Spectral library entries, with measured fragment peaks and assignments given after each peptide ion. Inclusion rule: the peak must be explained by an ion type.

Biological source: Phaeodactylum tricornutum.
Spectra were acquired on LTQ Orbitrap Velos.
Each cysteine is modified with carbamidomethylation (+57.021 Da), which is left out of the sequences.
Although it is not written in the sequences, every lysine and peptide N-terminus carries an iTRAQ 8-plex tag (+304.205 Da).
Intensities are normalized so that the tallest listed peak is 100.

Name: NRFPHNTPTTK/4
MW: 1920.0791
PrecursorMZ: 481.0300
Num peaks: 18
110.071 12 H immonium
305.215 12 intact tag
319.517 27 b(5) 3+
357.531 100 b(6) 3+
375.736 39 y(4) 2+
391.213 64 b(7) 3+
410.241 22 b(4) 2+
451.316 70 y(1)
476.523 19 precursor-H2O 4+
476.774 11 precursor-NH3 4+
478.771 81 b(5) 2+
535.792 95 b(6) 2+
552.363 81 y(2)
577.311 39 b(7)-H2O 2+
586.317 61 b(7) 2+
653.411 45 y(3)
676.361 11 b(9)-H2O 2+
750.464 47 y(4)
Conf.: confident, 99%